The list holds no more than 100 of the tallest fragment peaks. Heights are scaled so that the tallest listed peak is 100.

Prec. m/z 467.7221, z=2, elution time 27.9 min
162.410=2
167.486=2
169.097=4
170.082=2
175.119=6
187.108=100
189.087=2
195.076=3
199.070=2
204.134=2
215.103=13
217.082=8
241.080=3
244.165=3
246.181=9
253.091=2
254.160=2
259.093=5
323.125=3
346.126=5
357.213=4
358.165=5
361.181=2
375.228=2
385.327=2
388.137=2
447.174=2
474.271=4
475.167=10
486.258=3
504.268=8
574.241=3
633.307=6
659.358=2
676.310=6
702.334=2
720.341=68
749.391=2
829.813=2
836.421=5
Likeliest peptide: DVSEEEVK
Confidence: 99%
PTMs: none
Error: +0.6 ppm
From protein: OsmC family peroxiredoxin (aq_1515, O67481)
Position in protein: 99-106
Protein's organism: Aquifex aeolicus
Observed mass: 933.430 Da
Specificity: one end was not made by the enzyme
Stretches of unproven order: D1-V2, V7-K8
Explained peaks: a2 at 187.108 | y6 at 720.341 | b2 at 215.103 | internal-SEEE at 475.167 | y2 at 246.181 | y4 at 504.268 | internal-SE at 217.082 | y5 at 633.307 | internal-EE at 259.093 | internal-SEE at 346.126 | y3-18 at 357.213 | y4-18 at 486.258 | internal-EE-18 at 241.080 | y6-18 at 702.334 | internal-EEE at 388.137 | internal-SE-28 at 189.087 | internal-SE-18 at 199.070 | y3 at 375.228

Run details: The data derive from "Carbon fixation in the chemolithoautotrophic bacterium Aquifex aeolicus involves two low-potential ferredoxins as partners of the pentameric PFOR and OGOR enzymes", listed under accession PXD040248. The sample comes from Aquifex aeolicus. Sample conditions: strain: VF5; material: cells; medium: SME mineral medium with thiosulfate under H2/CO2; time: late exponential phase; extract: total protein extract (5% SDS), S-Trap digestion. Protease for the digest: trypsin. Setup: Q Exactive, HCD.